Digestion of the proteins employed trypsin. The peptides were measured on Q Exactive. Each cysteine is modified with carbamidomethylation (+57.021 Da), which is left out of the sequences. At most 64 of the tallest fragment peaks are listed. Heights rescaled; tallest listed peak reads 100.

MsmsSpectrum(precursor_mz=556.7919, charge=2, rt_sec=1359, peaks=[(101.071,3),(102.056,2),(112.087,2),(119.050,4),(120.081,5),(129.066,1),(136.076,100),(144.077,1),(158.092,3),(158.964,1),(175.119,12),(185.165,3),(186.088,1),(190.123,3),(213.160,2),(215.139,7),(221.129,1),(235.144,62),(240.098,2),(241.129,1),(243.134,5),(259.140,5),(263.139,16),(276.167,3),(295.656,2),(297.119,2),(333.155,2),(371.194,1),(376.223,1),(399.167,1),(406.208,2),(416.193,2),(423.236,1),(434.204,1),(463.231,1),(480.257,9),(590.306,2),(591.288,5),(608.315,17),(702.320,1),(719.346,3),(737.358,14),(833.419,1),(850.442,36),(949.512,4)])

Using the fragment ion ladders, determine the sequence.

The precursor m/z of 556.7919 at charge 2+ translates to a neutral mass of 1111.569 Da.

y ions read from the C-terminal end; the starting point is water plus a proton (19.018):
y1 175.119: +156.101 = R
y2 276.167: +101.048 = T
y3 423.236: +147.069 = F
y4 480.257: +57.021 = G
y5 608.315: +128.058 = Q
y6 737.358: +129.043 = E
y7 850.442: +113.084 = L/I
y8 949.512: +99.070 = V
The gap from the last y ion to the whole peptide (MH+) is 163.06, which corresponds to Y

The b-ion series, read from the N-terminus, with a start of 1.007 (one proton):
b2 263.139: +262.132 = a gap, perhaps V + Y
b3 376.223: +113.084 = L/I

YVLEQGFTR, calculated mass 1111.566 Da, is the peptide that was matched. Telling L from I takes more than these masses.

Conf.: 99%
Peak assignments: [(175.119, "y1"), (276.167, "y2"), (423.236, "y3"), (480.257, "y4"), (608.315, "y5"), (737.358, "y6"), (850.442, "y7"), (949.512, "y8"), (263.139, "b2"), (376.223, "b3"), (158.092, "y1-NH3"), (259.140, "y2-NH3"), (406.208, "y3-NH3"), (463.231, "y4-NH3"), (590.306, "y5-H2O"), (591.288, "y5-NH3"), (295.656, "y5-H2O^2"), (719.346, "y6-H2O"), (833.419, "y7-NH3"), (235.144, "a2"), (185.165, "internal VL-CO"), (186.088, "internal QG"), (213.160, "internal VL"), (215.139, "internal LE-CO"), (243.134, "internal LE"), (333.155, "internal QGF"), (371.194, "internal LEQ"), (434.204, "internal QGFT"), (101.071, "imm. Q"), (102.056, "imm. E"), (112.087, "imm. R-NH3"), (120.081, "imm. F"), (136.076, "imm. Y")]